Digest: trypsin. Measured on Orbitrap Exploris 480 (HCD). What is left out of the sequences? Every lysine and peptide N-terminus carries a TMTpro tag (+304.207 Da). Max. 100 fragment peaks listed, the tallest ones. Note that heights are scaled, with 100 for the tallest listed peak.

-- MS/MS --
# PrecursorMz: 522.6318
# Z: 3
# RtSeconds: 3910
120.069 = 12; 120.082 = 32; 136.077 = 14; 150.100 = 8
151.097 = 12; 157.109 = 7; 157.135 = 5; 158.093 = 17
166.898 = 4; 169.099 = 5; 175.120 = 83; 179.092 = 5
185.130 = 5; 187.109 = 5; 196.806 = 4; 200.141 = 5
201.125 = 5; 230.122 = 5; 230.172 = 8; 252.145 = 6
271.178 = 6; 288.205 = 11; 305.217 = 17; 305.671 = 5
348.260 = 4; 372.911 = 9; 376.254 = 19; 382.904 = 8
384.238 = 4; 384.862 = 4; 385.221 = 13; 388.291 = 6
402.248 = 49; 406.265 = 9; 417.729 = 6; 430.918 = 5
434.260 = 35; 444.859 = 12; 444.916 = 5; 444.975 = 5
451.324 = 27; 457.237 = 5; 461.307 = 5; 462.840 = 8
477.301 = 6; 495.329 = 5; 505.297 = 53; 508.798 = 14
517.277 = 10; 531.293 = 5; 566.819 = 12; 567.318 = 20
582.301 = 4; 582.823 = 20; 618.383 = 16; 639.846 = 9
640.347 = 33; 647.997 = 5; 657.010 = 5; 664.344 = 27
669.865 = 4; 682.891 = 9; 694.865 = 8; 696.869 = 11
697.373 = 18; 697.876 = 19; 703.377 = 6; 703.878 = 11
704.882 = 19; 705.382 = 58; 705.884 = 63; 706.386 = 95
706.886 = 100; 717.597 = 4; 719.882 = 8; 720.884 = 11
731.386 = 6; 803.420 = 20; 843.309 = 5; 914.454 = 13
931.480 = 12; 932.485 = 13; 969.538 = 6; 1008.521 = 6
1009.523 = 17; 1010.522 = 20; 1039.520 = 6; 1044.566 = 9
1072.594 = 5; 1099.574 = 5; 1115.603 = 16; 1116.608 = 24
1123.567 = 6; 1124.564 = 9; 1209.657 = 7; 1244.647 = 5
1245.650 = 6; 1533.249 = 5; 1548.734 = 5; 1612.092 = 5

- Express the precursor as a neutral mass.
  Computed: 1564.874 Da. Method: (m/z − 1.00728) × 3.

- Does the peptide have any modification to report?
  No.

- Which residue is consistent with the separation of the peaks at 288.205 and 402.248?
  Observed difference: 114.043. Matching residue: asparagine (N). Residue mass: 114.043.

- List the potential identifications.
  EAIQRFDNLR
Match probability: 99%

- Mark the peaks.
  - y1 +R, 175.120
- y2 +L, 288.205
- y3 +N, 402.248
- y4 +D, 517.277
- y5 +F, 664.344
- y9 2+, 566.819
- b1 +E, 434.260
- b2 +A, 505.297
- b3 +I, 618.383
- b7 2+, 582.823
- b8 2+ +N, 639.846
- y1-H2O, 157.109
- y1-NH3, 158.093
- y2-NH3, 271.178
- y3-H2O, 384.238
- y3-NH3, 385.221
- y6-NH3, 803.420
- y7-NH3, 931.480
- y8-NH3, 1044.566
- y9-NH3, 1115.603
- a1, 406.265
- a2, 477.301
- Imm-F, 120.082
- intact tag, 305.217
- y7-NH3 13C, 932.485

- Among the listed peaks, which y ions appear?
  y1, y2, y3, y4, y5 and y9.

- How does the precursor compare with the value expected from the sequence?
  Calculated m/z 522.6288 implies an error of +5.7 ppm.

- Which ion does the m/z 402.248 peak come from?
  The signal at m/z 402.248 is annotated y3: the last 3 residues (NLR), charge 1+.

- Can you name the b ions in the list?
  b1, b2, b3, b7 and b8.